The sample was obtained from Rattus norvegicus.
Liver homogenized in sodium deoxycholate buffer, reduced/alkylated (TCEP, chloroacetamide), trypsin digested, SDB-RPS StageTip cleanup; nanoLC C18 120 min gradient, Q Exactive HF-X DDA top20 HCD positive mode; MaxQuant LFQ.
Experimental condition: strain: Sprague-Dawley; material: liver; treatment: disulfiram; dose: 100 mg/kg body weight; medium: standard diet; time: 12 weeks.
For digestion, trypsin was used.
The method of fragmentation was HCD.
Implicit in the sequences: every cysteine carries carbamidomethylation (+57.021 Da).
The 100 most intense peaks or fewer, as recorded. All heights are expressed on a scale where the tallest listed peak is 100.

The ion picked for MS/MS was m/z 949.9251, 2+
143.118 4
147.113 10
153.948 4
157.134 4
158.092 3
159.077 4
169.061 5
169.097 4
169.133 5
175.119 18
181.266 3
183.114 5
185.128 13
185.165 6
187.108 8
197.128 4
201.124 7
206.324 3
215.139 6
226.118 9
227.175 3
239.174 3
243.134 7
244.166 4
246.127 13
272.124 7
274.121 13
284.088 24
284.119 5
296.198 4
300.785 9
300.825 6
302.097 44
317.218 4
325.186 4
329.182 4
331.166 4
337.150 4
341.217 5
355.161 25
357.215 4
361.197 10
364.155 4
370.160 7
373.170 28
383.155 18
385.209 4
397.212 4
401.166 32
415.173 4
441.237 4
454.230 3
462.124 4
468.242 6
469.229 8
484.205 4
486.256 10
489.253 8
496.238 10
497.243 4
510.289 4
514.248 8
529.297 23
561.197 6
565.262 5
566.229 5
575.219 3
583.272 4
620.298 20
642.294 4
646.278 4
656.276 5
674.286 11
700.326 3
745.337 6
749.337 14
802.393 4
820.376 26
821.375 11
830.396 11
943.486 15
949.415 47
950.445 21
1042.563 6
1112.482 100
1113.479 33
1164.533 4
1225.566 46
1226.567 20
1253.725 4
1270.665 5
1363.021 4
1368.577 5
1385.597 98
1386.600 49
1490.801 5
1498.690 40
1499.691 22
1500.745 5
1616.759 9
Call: EGDVICIYEAEMQWR
Match confidence: 0.99
Modifications: only the fixed ones | Elemental formula: C82H123N21O27S2 | Precursor error: +0.9 ppm | Share of listed intensity explained: 63% | Bond coverage: 11 of 14 | Taxon: Rattus norvegicus | Precursor neutral mass: 1897.836 Da | Order not fixed by the main ion series: E1-D3, Y8-E9
Fragment assignments: {"158.09": "y1-17", "159.08": "a2", "169.06": "b2-18", "175.12": "y1", "246.13": "IC-28 internal", "272.12": "GDV internal", "274.12": "IC internal", "284.09": "b3-18", "302.10": "b3", "361.20": "y2", "373.17": "a4", "383.16": "b4-18", "385.21": "GDVI internal", "401.17": "b4", "486.26": "a5", "489.25": "y3", "496.24": "b5-18", "497.24": "b5-18 M+1", "514.25": "b5", "566.23": "CIYE internal", "620.30": "y4", "656.28": "b6-18", "674.29": "b6", "749.34": "y5", "820.38": "y6", "821.38": "y6 M+1", "1112.48": "y8", "1113.48": "y8 M+1", "1225.57": "y9", "1226.57": "y9 M+1", "1368.58": "y10-17", "1385.60": "y10", "1386.60": "y10 M+1", "1498.69": "y11", "1499.69": "y11 M+1"}